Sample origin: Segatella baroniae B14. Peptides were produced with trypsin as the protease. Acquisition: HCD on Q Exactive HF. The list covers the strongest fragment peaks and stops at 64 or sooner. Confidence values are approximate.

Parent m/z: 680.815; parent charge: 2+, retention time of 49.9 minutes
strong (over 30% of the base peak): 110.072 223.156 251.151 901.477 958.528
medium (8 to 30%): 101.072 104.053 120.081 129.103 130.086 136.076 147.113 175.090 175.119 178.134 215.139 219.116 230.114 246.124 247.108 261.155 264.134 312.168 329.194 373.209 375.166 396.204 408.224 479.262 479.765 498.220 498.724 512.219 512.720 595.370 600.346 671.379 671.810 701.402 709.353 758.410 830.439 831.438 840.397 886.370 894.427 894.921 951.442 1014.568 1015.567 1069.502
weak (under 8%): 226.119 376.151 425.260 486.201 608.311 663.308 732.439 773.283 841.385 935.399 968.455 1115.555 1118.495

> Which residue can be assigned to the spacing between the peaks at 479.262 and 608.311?
The gap comes to 129.049. The residue that fits is glutamate (E), residue mass 129.043.

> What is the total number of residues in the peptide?
It contains 11 residues.

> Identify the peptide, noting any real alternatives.
QYTQMTEAFNK (confidence 99%)

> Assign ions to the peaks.
- 129.103: y1-H2O
- 136.076: immonium Y
- 671.810: precursor-H2O 2+
- 120.081: immonium F
- 147.113: y1
- 840.397: y7
- 261.155: y2
- 709.353: y6
- 264.134: a2
- 1069.502: y9
- 101.072: a1
- 479.262: y4
- 408.224: y3
- 130.086: y1-NH3
- 375.166: b3-H2O
- 104.053: immonium M
- 935.399: b8-H2O
- 608.311: y5
- 376.151: b3-NH3
- 968.455: y8